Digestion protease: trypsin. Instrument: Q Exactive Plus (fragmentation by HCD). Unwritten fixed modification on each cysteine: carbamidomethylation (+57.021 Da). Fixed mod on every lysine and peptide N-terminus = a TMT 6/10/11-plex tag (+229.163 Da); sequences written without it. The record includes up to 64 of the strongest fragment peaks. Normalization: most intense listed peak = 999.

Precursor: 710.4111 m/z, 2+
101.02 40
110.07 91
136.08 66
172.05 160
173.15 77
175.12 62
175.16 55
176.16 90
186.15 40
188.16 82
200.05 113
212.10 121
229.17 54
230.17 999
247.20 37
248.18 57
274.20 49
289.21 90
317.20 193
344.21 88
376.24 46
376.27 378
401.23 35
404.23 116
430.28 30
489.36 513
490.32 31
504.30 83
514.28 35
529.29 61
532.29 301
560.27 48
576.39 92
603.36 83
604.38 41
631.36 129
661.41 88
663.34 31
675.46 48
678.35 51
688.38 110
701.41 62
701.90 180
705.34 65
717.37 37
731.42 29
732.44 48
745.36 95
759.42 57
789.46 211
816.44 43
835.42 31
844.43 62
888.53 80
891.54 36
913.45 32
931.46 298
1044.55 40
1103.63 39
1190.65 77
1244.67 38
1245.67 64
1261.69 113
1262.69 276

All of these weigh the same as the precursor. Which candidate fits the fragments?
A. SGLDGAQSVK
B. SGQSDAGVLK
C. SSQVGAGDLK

The answer is C. Matches among the b and y ions: 4 for A, 6 for B and 17 for C.

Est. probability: 99%
Assigned peaks: 230.17: tag ion, 289.21: a1, 317.20: b1, 376.24: a2, 376.27: y1, 404.23: b2, 489.36: y2, 504.30: a3, 514.28: b3-H2O, 532.29: b3, 603.36: a4, 604.38: y3, 631.36: b4, 661.41: y4, 688.38: b5, 701.41: precursor-H2O++, 701.90: precursor-NH3++, 731.42: a6, 732.44: y5, 759.42: b6, 789.46: y6, 816.44: b7, 888.53: y7, 913.45: b8-H2O, 931.46: b8, 1044.55: b9, 1103.63: y9